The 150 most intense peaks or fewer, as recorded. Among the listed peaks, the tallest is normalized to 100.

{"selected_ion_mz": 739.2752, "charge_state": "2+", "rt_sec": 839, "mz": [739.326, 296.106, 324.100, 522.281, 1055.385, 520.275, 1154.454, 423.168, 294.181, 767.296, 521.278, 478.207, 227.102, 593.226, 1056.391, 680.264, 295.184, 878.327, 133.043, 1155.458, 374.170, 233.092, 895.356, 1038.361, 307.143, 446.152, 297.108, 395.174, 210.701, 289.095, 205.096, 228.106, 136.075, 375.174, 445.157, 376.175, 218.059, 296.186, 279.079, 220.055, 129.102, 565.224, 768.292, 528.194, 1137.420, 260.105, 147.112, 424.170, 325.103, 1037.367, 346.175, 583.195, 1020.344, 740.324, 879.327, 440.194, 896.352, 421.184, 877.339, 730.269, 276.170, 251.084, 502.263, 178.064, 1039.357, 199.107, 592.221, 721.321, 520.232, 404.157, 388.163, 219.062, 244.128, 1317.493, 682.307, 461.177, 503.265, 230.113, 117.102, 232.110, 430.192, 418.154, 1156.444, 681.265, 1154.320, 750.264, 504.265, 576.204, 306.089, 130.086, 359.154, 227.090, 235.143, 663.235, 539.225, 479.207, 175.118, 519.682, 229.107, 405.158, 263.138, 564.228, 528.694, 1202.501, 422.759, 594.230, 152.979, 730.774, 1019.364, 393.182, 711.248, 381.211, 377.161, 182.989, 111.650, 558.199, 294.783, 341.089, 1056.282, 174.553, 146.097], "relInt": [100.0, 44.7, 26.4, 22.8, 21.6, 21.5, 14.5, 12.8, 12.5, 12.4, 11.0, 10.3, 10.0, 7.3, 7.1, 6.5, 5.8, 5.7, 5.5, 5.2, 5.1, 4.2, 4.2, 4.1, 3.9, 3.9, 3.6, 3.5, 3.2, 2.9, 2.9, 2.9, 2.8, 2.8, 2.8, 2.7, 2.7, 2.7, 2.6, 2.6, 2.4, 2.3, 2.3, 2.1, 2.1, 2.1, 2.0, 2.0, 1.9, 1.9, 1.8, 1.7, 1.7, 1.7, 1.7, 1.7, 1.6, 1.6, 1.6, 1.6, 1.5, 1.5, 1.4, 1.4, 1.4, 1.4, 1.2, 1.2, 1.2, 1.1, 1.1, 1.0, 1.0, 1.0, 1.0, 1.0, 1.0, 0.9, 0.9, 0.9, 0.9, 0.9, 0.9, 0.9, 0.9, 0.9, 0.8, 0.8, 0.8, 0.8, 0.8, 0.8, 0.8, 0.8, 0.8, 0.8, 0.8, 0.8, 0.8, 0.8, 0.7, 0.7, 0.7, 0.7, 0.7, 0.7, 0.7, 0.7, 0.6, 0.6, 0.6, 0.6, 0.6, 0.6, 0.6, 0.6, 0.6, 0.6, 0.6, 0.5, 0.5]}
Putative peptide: C(cam)YVC(cam)QSSDGNC(cam)K (probable)
PTMs: carbamidomethylation on C1, carbamidomethylation on C4 and carbamidomethylation on C11; Theoretical neutral mass: 1476.5432 Da; Error: -5.0 ppm; Intensity explained: 46%; From protein: CD59 glycoprotein-like (LOC116291007, A0A6P8HMV9); Protein positions: 23-34; Precursor neutral mass: 1476.536 Da
Fragment matches: y1-H2O+ at 129.102, y1-NH3+ at 130.086, a1+ at 133.043, imm. Y at 136.075, y1+ at 147.112, VC(cam)-CO internal at 232.110, YV-CO internal at 235.143, VC(cam) internal at 260.105, YV internal at 263.138, C(cam)Q internal at 289.095, a2+ at 296.106, a2+ 13C at 297.108, b2-H2O+ at 306.089, y2+ at 307.143, b2+ at 324.100, b2+ 13C at 325.103, VC(cam)Q internal at 388.163, a3+ at 395.174, y3-NH3+ at 404.157, QSSD internal at 418.154, y3+ at 421.184, b3+ at 423.168, b3+ 13C at 424.170, y4-NH3+ at 461.177, y4+ at 478.207, y4+ 13C at 479.207, y9-NH3++ at 519.682, y9++ at 528.194, y9++ 13C at 528.694, y5-NH3+ at 576.204, b4+ at 583.195, y6-NH3+ at 663.235, y6+ at 680.264, y6+ 13C at 681.265, p-H2O++ at 730.269, p-H2O++ 13C at 730.774, y7-NH3+ at 750.264, y7+ at 767.296, y8-H2O+ at 877.339, y8-NH3+ at 878.327, y8-NH3+ 13C at 879.327, y8+ at 895.356, y8+ 13C at 896.352, y9-H2O+ at 1037.367, y9-NH3+ at 1038.361, y9-NH3+ 13C at 1039.357, y9+ at 1055.385, y9+ 13C at 1056.391, y10-NH3+ at 1137.420, y10+ at 1154.454, y10+ 13C at 1155.458

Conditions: Biological source: Actinia fragacea. Recorded for this sample: material: nematocysts; extract: SDT buffer protein extract, trypsin digest. enzyme=trypsin. Which instrument? Q Exactive HF.